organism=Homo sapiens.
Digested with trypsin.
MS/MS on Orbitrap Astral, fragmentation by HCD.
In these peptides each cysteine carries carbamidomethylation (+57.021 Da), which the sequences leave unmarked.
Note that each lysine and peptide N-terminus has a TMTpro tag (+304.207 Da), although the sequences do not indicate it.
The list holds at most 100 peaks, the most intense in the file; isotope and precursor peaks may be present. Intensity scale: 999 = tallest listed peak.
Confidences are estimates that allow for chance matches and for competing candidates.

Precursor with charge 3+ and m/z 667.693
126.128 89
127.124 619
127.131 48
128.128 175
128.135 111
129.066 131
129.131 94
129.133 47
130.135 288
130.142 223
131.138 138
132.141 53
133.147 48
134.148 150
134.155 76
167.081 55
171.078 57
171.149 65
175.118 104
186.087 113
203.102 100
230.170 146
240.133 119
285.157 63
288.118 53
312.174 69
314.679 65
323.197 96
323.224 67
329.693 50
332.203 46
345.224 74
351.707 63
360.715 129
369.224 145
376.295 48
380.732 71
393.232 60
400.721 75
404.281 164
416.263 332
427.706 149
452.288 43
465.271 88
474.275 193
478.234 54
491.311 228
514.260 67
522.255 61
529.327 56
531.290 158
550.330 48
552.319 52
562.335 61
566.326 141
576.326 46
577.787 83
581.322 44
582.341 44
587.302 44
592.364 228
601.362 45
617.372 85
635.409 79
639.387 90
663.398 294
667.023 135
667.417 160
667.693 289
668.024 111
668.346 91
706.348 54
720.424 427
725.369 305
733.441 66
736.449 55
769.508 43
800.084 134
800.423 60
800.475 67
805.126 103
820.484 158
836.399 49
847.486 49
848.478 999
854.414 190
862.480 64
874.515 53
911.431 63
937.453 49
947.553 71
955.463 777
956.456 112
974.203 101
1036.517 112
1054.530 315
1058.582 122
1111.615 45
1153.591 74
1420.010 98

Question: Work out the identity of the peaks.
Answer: 175.118 -> y1 | 345.224 -> y3 | 416.263 -> y4 | 531.290 -> y5 | 725.369 -> y7 | 854.414 -> y8 | 427.706 -> y8++ | 955.463 -> y9 | 478.234 -> y9++ | 1054.530 -> y10 | 1153.591 -> y11 | 404.281 -> b1 | 491.311 -> b2 | 592.364 -> b3 | 663.398 -> b4 | 720.424 -> b5 | 848.478 -> b6 | 947.553 -> b7 | 514.260 -> y5-NH3 | 836.399 -> y8-H2O | 937.453 -> y9-H2O | 1036.517 -> y10-H2O | 376.295 -> a1 | 635.409 -> a4 | 820.484 -> a6 | 667.693 -> parent+++ | 129.066 -> internal-AG | 186.087 -> internal-GQ | 285.157 -> internal-GQV | 288.118 -> internal-TEG | 126.128 -> reporter | 127.124 -> reporter | 127.131 -> reporter | 128.128 -> reporter | 128.135 -> reporter | 129.131 -> reporter | 129.133 -> reporter | 130.135 -> reporter | 130.142 -> reporter | 131.138 -> reporter | 132.141 -> reporter | 133.147 -> reporter | 134.148 -> reporter | 134.155 -> reporter | 668.024 -> parent+++ 13C

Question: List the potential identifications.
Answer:
1. VSTAGQVVTEGHDAGLR (prob. 0.99)

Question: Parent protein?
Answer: Periaxin (PRX, Q9BXM0), residues 1128 to 1144.

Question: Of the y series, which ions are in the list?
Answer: y1, y3, y4, y5, y7, y8, y9, y10 and y11.